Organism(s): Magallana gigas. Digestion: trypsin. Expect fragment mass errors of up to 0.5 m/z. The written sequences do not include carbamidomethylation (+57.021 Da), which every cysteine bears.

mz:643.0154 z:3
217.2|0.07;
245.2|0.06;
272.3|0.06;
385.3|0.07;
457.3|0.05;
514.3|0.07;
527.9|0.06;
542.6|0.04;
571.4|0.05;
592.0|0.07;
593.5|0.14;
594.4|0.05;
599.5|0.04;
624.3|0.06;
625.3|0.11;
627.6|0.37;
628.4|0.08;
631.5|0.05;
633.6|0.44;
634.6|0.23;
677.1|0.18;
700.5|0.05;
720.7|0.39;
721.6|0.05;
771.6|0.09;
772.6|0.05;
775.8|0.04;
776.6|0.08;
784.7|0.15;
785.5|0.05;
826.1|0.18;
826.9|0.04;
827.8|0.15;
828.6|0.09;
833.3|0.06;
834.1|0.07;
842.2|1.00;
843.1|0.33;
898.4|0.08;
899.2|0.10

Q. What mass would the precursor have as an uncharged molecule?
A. 1926.024 Da = 3 × (m/z − 1.00728).

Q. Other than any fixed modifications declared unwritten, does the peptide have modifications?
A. No reportable modification.

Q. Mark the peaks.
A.
a2+	217.2
b2+	245.2
y4-NH3+	457.3
y9++	527.9
y5+	571.4
y10++	592.0
y16-H2O+++	593.5
y11++	627.6
y12++	677.1
y13++	720.7
y14++	784.7
y15++	842.2
y16++	898.4

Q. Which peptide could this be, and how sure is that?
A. MLDQSVAQQQVKPVLDK (confidence 0.99)

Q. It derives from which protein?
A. Serine/threonine-protein phosphatase 2A 65 kDa regulatory subunit A alpha isoform (CGI_10021188, K1S6V7), residues 551 to 567; it is shared, with other genes numbering 3.

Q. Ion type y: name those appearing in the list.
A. y5, y9, y10, y11, y12, y13, y14, y15 and y16.